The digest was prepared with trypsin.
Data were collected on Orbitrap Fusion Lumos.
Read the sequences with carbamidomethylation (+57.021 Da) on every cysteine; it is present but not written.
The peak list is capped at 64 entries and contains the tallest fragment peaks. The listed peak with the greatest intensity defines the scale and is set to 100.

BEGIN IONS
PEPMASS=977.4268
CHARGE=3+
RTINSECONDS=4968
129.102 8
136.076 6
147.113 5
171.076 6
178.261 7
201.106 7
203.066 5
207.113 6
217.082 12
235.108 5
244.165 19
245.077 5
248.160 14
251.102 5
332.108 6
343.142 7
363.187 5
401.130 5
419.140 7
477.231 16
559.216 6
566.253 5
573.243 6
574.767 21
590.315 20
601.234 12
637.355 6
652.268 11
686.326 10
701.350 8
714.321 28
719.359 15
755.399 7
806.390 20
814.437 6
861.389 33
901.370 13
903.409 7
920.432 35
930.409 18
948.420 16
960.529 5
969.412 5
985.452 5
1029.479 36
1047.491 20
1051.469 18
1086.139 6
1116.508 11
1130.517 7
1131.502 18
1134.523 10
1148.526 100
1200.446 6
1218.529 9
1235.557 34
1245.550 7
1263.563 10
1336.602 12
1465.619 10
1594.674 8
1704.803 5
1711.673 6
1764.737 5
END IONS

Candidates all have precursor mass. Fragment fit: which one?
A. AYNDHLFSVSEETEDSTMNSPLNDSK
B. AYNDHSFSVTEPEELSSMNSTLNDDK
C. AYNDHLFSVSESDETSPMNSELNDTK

Candidate C. Series b and y, matched ions: 9 for A, 3 for B and 23 for C.

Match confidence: 99%
Fragment annotation: {"y10": 1148.526, "b9-H2O": 1029.479, "y8": 920.432, "y11": 1235.557, "b7": 861.389, "b6": 714.321, "y10++": 574.767, "y7": 806.390, "y5": 590.315, "b9": 1047.491, "y10-NH3": 1131.502, "b8-H2O": 930.409, "y9": 1051.469, "y4": 477.231, "b8": 948.420, "y6": 719.359, "y2": 248.160, "b5": 601.234, "y12": 1336.602, "int(SE)": 217.082, "b10-H2O": 1116.508, "b11": 1263.563, "b10": 1134.523, "b13": 1465.619, "a6": 686.326, "y11-NH3": 1218.529, "b14": 1594.674, "y6-H2O": 701.350, "y1-H2O": 129.102, "b11-H2O": 1245.550, "int(PMN)": 343.142, "y8-NH3": 903.409, "int(SESD)": 419.140, "y10-H2O": 1130.517, "immonium Y": 136.076, "a2": 207.113, "int(ESD)": 332.108, "int(PMNSE)": 559.216, "a5": 573.243, "b2": 235.108, "int(DE)": 245.077, "int(SD)": 203.066, "y3": 363.187, "b16-H2O": 1764.737, "y1": 147.113, "y10-NH3++": 566.253}